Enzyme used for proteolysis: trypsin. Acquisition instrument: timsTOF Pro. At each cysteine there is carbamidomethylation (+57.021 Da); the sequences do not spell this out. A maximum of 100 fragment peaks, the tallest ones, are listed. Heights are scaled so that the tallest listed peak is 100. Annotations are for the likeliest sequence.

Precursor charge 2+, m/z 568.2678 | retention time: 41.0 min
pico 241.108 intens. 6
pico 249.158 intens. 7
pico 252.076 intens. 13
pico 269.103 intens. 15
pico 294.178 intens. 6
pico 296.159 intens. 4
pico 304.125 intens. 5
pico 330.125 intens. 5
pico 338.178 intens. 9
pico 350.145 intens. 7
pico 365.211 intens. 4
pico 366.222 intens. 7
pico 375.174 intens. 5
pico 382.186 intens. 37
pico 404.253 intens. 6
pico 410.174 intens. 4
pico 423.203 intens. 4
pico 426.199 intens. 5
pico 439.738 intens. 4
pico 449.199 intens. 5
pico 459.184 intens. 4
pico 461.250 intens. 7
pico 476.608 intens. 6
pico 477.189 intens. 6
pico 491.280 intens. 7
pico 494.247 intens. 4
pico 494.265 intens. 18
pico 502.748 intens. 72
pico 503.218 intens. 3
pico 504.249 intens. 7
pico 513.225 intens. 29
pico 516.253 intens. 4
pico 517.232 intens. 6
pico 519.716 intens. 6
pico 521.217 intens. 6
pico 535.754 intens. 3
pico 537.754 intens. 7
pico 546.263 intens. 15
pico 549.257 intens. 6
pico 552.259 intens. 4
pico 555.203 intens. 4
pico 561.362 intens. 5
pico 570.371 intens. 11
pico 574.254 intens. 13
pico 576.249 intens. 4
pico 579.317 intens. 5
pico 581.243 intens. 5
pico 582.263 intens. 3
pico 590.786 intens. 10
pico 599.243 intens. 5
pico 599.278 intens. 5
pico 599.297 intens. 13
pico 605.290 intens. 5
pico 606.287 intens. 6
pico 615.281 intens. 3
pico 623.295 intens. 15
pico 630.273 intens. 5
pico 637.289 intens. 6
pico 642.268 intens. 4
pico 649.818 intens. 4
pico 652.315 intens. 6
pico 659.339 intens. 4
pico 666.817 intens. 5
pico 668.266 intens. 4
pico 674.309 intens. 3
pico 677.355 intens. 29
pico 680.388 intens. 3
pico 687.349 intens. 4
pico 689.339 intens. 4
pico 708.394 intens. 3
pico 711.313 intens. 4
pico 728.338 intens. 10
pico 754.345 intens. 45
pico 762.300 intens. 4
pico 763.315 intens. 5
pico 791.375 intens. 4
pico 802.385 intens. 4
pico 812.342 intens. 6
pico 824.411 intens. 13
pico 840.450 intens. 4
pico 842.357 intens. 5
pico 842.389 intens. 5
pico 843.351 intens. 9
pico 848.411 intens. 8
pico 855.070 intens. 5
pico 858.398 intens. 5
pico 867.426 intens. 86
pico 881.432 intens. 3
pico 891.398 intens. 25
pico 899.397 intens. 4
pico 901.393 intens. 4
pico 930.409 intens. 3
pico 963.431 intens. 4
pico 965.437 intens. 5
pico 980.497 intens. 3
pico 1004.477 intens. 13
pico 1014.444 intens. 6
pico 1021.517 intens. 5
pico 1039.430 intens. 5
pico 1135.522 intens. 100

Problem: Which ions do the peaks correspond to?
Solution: [(1135.522, "parent"), (867.426, "y7"), (502.748, "y8 2+"), (754.345, "y6"), (382.186, "b3"), (513.225, "b4"), (494.265, "y4"), (269.103, "b2"), (623.295, "y5"), (1004.477, "y8"), (241.108, "a2"), (294.178, "y2"), (330.125, "int. EEA"), (842.357, "b7"), (605.290, "y5-H2O"), (642.268, "b5"), (365.211, "y3")]

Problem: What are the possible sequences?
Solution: MHIMEEAFK
Conf.: firm, 99%